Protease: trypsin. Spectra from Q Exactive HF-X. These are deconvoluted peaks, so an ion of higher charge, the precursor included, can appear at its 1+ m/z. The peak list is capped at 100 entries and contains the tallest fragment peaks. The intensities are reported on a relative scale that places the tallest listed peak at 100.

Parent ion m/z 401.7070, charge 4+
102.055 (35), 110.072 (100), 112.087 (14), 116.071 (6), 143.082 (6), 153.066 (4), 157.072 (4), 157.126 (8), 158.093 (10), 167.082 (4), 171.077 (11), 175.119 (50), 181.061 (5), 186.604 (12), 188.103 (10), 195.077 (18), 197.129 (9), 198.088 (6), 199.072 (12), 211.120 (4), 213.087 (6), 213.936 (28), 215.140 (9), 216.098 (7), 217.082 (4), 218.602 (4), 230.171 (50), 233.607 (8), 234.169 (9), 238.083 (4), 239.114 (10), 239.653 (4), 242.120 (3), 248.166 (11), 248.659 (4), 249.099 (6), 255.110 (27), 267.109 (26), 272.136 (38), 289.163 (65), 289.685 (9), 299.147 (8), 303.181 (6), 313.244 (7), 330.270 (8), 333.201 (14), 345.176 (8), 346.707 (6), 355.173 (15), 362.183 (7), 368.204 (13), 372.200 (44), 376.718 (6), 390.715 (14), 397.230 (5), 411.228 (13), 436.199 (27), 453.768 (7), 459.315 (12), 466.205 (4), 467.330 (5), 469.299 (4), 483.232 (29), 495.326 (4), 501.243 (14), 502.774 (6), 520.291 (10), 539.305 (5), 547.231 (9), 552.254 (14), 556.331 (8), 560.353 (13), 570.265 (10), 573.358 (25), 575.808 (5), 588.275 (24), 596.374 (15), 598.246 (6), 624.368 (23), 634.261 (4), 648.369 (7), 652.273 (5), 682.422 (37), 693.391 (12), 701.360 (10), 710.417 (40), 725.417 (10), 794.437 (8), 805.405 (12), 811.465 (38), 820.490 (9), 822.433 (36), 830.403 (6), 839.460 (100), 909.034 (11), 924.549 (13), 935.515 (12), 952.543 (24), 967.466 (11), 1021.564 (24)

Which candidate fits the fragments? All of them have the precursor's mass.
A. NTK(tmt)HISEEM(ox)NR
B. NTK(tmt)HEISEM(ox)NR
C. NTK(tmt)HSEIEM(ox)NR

B, sequence NTK(tmt)HEISEM(ox)NR.

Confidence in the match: high
Fragment ions: 110.072 H immonium, 839.460 b5, 289.163 y2, 230.171 intact tag, 175.119 y1, 372.200 y3-CH4SO, 710.417 b4, 272.136 y2-NH3, 811.465 a5, 682.422 a4, 822.433 b5-NH3, 102.055 E immonium, 436.199 y3, 267.109 HE internal, 573.358 b3, 1021.564 b7-H2O, 952.543 b6, 588.275 y5-CH4SO, 624.368 K(tmt)HE internal, 596.374 TK(tmt)H internal, 112.087 R-NH3 immonium, 501.243 y4-CH4SO, 924.549 a6, 411.228 b5-H2O++, 186.604 y3-CH4SO++, 199.072 b2-NH3, 459.315 TK(tmt) internal, 935.515 b6-NH3, 693.391 b4-NH3, 967.466 y8-CH4SO, 158.093 y1-NH3, 725.417 TK(tmt)HE internal, 701.360 y6-CH4SO, 188.103 a2, 239.114 HE-CO internal, 520.291 b7++, 547.231 y4-H2O, 556.331 b3-NH3, 216.098 b2, 198.088 b2-H2O, 346.707 b4-H2O++, 249.099 HE-H2O internal, 830.403 y7-CH4SO, 652.273 y5, 467.330 K(tmt)H-CO internal, 575.808 b8-H2O++, 634.261 y5-H2O, 495.326 K(tmt)H internal, 218.602 y3++, 217.082 SE internal